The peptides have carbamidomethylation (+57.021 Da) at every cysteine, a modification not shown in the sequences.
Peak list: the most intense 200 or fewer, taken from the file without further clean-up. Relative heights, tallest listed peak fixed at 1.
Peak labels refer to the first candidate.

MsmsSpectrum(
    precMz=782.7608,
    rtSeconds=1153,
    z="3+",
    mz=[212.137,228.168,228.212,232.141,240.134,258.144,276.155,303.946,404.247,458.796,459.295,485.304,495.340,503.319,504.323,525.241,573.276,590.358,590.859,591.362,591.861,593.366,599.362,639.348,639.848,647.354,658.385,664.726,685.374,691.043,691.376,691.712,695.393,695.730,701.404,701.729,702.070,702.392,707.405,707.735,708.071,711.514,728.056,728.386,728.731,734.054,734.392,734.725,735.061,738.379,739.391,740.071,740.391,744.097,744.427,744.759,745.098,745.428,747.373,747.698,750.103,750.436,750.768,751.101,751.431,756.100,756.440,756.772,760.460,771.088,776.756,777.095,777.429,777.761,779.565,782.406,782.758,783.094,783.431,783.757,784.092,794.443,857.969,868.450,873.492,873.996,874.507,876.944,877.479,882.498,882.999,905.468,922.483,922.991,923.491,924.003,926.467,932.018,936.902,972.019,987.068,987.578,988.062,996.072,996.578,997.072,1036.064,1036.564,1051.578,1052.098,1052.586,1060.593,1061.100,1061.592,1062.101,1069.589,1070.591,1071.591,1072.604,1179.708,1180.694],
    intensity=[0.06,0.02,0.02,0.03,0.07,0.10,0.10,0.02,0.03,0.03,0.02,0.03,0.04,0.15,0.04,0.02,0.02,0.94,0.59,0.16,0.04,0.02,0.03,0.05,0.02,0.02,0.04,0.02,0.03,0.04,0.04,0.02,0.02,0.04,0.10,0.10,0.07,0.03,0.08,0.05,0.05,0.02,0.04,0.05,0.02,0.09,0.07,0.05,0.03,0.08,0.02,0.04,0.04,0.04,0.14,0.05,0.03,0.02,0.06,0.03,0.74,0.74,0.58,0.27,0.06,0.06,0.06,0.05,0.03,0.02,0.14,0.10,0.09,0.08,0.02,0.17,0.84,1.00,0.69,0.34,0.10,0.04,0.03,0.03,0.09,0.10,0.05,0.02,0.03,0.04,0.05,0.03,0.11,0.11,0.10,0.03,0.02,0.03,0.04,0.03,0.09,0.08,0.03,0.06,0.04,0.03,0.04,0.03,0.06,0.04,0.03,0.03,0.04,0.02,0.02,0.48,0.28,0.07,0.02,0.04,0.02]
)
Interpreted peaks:
- 258.14: y_2-H2O
- 276.16: y_2
- 404.25: y_3
- 458.80: b_8++
- 459.30: b_8++ isotope
- 485.30: y_4-H2O
- 495.34: b_4
- 503.32: y_4
- 504.32: y_4 isotope
- 590.36: b_11-H3PO4++
- 590.86: b_11-H3PO4++ isotope
- 591.36: b_11-H3PO4++ 2nd isotope
- 591.86: b_11-H3PO4++ 3rd isotope
- 639.35: b_11++
- 639.85: b_11++ isotope
- 750.10: precursor-H3PO4+++
- 750.44: precursor-H3PO4+++ isotope
- 750.77: precursor-H3PO4+++ 2nd isotope
- 751.10: precursor-H3PO4+++ 3rd isotope
- 776.76: precursor-H2O+++
- 777.10: precursor-H2O+++ isotope
- 777.43: precursor-H2O+++ 2nd isotope
- 777.76: precursor-H2O+++ 3rd isotope
- 782.76: precursor+++
- 783.09: precursor+++ isotope
- 783.43: precursor+++ 2nd isotope
- 873.49: b_16-H3PO4++
- 874.00: b_16-H3PO4++ isotope
- 877.48: y_16-H3PO4++
- 922.48: b_16++
- 922.99: b_16++ isotope
- 923.49: b_16++ 2nd isotope
- 926.47: y_16++
- 972.02: b_17++
- 987.07: b_18-H3PO4++
- 987.58: b_18-H3PO4++ isotope
- 1036.06: b_18++
- 1036.56: b_18++ isotope
- 1051.58: y_9-H2O
- 1052.59: y_9-H2O isotope
- 1069.59: y_9
- 1070.59: y_9 isotope
- 1071.59: y_9 2nd isotope
- 1072.60: y_9 3rd isotope
- 1179.71: b_11-H3PO4
Peptide: LKPRPPARPPS[Phospho]PPKEDVKEK
Match probability: 90%
PTMs: phosphorylation on S11 | Molecular formula: C102H173N30O31P | Monoisotopic mass: 2345.2621 Da | Precursor error: -0.6 ppm | Backbone bonds with an ion: 6 of 19 | Residues whose order the peaks leave open: L1-R4, P5-R8, P9-S11, P12-D16, E19-K20

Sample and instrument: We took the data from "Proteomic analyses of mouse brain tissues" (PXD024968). The sample was taken from Mus musculus. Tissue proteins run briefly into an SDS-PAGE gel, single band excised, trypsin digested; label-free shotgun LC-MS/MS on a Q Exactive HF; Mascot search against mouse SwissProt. Digest: trypsin. Measured on Q Exactive HF (HCD).